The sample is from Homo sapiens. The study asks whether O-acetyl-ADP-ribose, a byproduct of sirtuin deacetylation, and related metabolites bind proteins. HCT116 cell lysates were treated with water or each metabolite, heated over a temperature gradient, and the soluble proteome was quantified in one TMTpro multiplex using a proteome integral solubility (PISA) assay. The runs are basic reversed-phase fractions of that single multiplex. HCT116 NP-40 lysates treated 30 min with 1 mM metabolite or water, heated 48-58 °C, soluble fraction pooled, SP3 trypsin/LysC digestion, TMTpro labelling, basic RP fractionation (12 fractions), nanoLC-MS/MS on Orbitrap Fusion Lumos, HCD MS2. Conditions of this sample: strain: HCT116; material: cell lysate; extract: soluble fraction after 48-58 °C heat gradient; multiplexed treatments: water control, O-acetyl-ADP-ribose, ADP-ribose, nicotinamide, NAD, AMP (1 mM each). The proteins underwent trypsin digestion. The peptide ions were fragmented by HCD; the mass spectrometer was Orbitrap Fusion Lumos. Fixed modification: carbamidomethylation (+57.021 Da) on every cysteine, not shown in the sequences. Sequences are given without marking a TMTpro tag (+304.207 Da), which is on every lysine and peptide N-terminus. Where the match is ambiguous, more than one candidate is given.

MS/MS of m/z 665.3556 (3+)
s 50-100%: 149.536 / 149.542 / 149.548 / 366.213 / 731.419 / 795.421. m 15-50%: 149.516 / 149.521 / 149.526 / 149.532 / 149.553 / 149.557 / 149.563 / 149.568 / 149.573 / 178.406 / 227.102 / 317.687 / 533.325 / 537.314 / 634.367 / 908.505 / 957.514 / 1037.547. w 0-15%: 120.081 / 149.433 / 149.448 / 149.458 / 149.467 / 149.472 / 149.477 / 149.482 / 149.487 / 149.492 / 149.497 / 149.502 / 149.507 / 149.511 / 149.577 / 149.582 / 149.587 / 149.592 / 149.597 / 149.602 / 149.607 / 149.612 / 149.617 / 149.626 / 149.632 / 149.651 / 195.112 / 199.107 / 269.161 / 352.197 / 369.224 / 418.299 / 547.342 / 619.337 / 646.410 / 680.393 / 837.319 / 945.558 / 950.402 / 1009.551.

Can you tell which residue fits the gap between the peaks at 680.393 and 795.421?
The match is aspartate (D): gap 115.028, residue mass 115.027.

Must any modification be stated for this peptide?
Modifications to report: none.

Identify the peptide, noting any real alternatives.
LDFDLEPEPPPAPPR [firm]

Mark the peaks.
120.08,Imm-F
269.16,y5^2
317.69,y6^2
352.20,y3-NH3
366.21,y7^2
369.22,y3
418.30,b1
533.33,b2
537.31,y5
634.37,y6
680.39,b3
731.42,y7
795.42,b4
908.51,b5
957.51,y9
1009.55,a6
1037.55,b6

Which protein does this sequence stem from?
Serine/threonine-protein kinase N2 (PKN2, Q16513), residues 566 to 580.

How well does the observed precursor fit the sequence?
A theoretical m/z of 665.3567 puts the error at -1.6 ppm.

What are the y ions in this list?
y3, y5, y6, y7 and y9.